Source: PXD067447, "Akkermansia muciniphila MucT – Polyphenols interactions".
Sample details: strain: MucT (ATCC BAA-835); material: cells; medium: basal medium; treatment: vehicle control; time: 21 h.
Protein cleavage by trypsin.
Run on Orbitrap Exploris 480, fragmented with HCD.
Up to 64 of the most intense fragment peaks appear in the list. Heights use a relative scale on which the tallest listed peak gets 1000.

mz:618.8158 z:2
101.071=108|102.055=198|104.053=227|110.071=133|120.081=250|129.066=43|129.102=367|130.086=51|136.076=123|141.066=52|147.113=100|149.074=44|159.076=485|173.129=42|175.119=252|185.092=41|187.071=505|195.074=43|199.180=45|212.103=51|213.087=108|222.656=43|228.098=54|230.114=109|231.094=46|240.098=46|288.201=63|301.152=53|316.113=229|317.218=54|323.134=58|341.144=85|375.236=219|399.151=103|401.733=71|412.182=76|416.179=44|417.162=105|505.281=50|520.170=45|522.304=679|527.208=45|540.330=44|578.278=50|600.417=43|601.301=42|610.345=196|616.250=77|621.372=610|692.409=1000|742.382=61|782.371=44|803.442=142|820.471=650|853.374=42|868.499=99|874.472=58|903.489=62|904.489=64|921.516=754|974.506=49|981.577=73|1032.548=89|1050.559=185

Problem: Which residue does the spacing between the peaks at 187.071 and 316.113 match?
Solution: They sit 129.042 apart, and that matches glutamate (E) (residue mass 129.043).

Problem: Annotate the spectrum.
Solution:
  175.119 y_1 +R
  288.201 y_2 +L
  375.236 y_3 +S
  522.304 y_4 +F
  621.372 y_5 +V
  692.409 y_6 +A
  820.471 y_7 +Q
  921.516 y_8 +T
  1050.559 y_9 +E
  187.071 b_2 +DA
  316.113 b_3 +E
  417.162 b_4 +T
  505.281 y_4-NH3
  803.442 y_7-NH3
  401.733 y_7-H2O++
  904.489 y_8-NH3
  1032.548 y_9-H2O
  399.151 b_4-H2O
  527.208 b_5-H2O
  159.076 a_2
  212.103 TQ-H2O internal
  230.114 TQ internal
  301.152 TQA internal
  101.071 imm. Q
  102.055 imm. E
  120.081 imm. F

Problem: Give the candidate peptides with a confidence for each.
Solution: DAETQAVFSLR (confident, 99%)

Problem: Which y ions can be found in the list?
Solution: y1, y2, y3, y4, y5, y6, y7, y8 and y9.